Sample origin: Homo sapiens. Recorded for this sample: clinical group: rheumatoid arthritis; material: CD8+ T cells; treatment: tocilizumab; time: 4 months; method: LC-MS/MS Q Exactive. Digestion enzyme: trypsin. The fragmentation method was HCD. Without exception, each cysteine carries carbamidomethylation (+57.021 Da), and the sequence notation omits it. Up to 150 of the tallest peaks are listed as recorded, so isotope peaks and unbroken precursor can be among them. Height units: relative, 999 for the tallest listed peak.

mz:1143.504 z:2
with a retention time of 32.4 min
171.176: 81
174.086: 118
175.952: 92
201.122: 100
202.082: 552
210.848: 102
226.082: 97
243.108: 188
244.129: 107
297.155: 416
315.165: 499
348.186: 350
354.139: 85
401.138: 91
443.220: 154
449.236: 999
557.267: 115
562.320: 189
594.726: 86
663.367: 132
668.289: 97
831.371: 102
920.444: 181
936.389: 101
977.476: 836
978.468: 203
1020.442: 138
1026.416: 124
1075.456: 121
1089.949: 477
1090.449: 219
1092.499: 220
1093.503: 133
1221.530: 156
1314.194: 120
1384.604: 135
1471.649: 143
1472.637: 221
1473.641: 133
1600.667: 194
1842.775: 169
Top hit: NSIQNQESYEDGPCTITSNK picked at isotope +1
Posterior probability: 90%
PTMs: only the fixed ones
Molecular formula: C92H145N27O39S
Calculated mass: 2283.9914 Da
From protein: Trafficking protein particle complex subunit 8 (TRAPPC8, Q9Y2L5)
Position in protein: 252-271
Protein's organism: Homo sapiens
Marked peaks: a2 174.086, internal SI 201.122, b2 202.082, internal QN 243.108, y2-NH3 244.129, b3-H2O 297.155, b3 315.165, y3 348.186, b4 443.220, y4 449.236, b5 557.267, y5 562.320, y6 663.367, b6-NH3 668.289, y8 920.444, y9 977.476, y10-NH3 1075.456, y10 1092.499, y10 M+1 1093.503, y11 1221.530, y12 1384.604, y13 1471.649, y14 1600.667, y16 1842.775